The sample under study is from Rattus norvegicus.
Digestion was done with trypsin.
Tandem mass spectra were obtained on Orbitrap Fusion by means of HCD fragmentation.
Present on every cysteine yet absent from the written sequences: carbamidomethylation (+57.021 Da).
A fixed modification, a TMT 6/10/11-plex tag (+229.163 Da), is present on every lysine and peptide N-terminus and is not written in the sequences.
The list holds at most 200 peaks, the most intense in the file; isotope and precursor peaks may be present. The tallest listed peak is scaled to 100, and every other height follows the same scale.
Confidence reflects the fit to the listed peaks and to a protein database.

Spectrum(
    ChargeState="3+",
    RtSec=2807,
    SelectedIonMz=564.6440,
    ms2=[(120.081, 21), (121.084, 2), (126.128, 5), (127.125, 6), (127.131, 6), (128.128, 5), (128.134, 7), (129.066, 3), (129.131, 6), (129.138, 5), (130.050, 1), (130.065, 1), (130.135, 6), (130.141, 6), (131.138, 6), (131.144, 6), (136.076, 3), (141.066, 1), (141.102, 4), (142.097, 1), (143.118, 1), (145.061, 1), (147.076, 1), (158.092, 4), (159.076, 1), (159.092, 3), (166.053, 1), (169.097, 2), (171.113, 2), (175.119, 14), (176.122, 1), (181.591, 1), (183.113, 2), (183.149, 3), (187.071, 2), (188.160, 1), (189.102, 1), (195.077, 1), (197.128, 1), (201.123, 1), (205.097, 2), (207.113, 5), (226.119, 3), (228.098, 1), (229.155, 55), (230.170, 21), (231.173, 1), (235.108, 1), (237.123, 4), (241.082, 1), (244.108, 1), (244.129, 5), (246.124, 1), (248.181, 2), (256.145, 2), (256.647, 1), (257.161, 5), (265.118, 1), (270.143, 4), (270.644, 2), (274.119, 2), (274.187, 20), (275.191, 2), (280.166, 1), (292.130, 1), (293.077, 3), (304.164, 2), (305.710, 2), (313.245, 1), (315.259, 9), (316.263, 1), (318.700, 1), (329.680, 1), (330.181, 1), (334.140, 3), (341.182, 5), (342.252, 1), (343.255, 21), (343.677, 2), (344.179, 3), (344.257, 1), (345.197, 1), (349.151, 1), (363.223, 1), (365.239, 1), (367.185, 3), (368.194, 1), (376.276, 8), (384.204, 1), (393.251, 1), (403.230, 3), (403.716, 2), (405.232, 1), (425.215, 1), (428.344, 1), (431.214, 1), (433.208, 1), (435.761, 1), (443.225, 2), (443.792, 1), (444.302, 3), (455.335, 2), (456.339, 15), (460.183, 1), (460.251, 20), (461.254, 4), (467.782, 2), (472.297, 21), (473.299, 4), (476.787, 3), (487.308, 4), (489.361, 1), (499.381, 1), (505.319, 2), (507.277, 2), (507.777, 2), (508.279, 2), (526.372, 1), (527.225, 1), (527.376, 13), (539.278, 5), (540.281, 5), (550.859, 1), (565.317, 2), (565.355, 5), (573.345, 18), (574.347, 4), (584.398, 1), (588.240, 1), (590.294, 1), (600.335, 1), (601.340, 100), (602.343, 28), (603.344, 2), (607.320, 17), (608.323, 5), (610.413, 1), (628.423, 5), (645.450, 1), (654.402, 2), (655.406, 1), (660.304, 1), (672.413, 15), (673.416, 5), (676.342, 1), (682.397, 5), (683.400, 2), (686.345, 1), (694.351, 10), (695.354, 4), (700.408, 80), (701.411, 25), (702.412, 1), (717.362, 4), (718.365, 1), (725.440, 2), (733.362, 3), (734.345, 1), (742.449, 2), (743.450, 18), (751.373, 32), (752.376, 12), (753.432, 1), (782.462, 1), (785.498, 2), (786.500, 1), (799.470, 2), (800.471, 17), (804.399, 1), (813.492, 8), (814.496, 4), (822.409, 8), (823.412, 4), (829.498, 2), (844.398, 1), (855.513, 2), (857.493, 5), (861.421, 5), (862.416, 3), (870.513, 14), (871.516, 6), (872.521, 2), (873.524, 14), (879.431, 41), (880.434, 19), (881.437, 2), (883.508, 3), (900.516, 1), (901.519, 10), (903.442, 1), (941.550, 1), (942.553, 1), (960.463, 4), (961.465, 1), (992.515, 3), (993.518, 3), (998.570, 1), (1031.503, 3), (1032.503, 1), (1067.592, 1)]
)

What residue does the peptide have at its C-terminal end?
R (arginine).

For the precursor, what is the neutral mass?
1690.910 Da, from (m/z − 1.00728) × 3.

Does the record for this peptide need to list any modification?
The answer is no.

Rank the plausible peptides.
IEEVIGAGSFGEVR
Certainty: 99%

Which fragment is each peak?
- 120.081: immonium F
- 121.084: immonium F 13C
- 126.128: reporter ion
- 127.125: reporter ion
- 127.131: reporter ion
- 128.128: reporter ion
- 128.134: reporter ion
- 129.066: int GA
- 129.131: reporter ion
- 129.138: reporter ion
- 130.135: reporter ion
- 130.141: reporter ion
- 131.138: reporter ion
- 131.144: reporter ion
- 143.118: int IG-CO
- 145.061: int GS
- 158.092: y1-NH3
- 159.076: int GE-CO
- 171.113: int IG
- 175.119: y1
- 176.122: y1 13C
- 187.071: int GE
- 205.097: int FG
- 207.113: int SF-CO
- 230.170: tag ion
- 231.173: tag ion 13C
- 235.108: int SF
- 257.161: y2-NH3
- 274.119: int GSF-H2O
- 274.187: y2
- 275.191: y2 13C
- 292.130: int GSF
- 304.164: y5²⁺
- 315.259: a1
- 316.263: a1 13C
- 334.140: int FGE
- 343.255: b1
- 344.257: b1 13C
- 349.151: int GSFG
- 367.185: y7-H2O²⁺
- 403.230: y3
- 431.214: y9-H2O²⁺
- 433.208: int FGEV
- 443.225: y4-NH3
- 444.302: a2
- 460.251: y4
- 461.254: y4 13C
- 472.297: b2
- 473.299: b2 13C
- 573.345: a3
- 574.347: a3 13C
- 590.294: y5-NH3
- 601.340: b3
- 602.343: b3 13C
- 603.344: b3 13C2
- 607.320: y5
- 608.323: y5 13C
- 672.413: a4
- 673.416: a4 13C
- 676.342: y6-H2O
- 682.397: b4-H2O
- 683.400: b4-H2O 13C
- 694.351: y6
- 695.354: y6 13C
- 700.408: b4
- 701.411: b4 13C
- 702.412: b4 13C2
- 733.362: y7-H2O
- 734.345: y7-NH3
- 751.373: y7
- 752.376: y7 13C
- 785.498: a5
- 786.500: a5 13C
- 804.399: y8-H2O
- 813.492: b5
- 814.496: b5 13C
- 822.409: y8
- 823.412: y8 13C
- 861.421: y9-H2O
- 862.416: y9-H2O 13C
- 870.513: b6
- 871.516: b6 13C
- 872.521: b6 13C2
- 879.431: y9
- 880.434: y9 13C
- 881.437: y9 13C2
- 941.550: b7
- 942.553: b7 13C
- 992.515: y10
- 993.518: y10 13C
- 998.570: b8
- 1067.592: b9-H2O

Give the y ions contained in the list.
y1, y2, y3, y4, y5, y6, y7, y8, y9 and y10.

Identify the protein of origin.
Ephrin type-B receptor 6 (Ephb6, P0C0K7), residues 664 to 677.

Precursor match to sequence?
Since the calculated m/z is 564.6437, the error works out to +0.5 ppm.

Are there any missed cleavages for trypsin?
No site was missed.